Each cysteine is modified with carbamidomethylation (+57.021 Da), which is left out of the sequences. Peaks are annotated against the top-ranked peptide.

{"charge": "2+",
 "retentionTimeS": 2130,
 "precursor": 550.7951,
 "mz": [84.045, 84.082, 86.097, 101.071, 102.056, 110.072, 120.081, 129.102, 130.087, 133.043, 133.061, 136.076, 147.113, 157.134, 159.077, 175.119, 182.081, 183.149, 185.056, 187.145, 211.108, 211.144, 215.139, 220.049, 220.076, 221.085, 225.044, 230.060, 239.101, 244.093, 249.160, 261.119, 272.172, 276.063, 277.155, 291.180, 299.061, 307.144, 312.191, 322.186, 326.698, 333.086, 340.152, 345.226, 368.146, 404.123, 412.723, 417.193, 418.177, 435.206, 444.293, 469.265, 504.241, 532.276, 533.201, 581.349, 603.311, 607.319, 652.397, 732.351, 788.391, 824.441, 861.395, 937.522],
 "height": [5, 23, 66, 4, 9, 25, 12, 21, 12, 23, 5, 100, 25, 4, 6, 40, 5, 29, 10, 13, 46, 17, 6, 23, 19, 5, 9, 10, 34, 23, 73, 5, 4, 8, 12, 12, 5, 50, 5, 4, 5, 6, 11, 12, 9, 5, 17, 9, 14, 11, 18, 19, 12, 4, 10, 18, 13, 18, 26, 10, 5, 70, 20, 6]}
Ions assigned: 175.119 [y1 +R], 345.226 [y3 +VA], 444.293 [y4 +V], 581.349 [y5 +H], 291.180 [y5^2+], 326.698 [y6^2+ +A], 824.441 [y8 +GD], 412.723 [y8^2+], 937.522 [y9 +L], 469.265 [y9^2+], 277.155 [b2 +YL], 249.160 [a2], 244.093 [internal GDA], 86.097 [immonium L/I], 110.072 [immonium H], 136.076 [immonium Y]
Best candidate: YLGDAHVVAR
Confidence: 99%
Competing matches: -
Chemical formula: C49H77N15O14
Share of listed intensity explained: 45%

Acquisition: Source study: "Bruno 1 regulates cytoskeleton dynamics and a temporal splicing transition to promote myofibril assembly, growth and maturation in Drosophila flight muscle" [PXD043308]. The sample was sourced from Drosophila melanogaster. Recorded for this sample: material: flight muscle. Digested with trypsin. Instrument and fragmentation method: Q Exactive HF, HCD.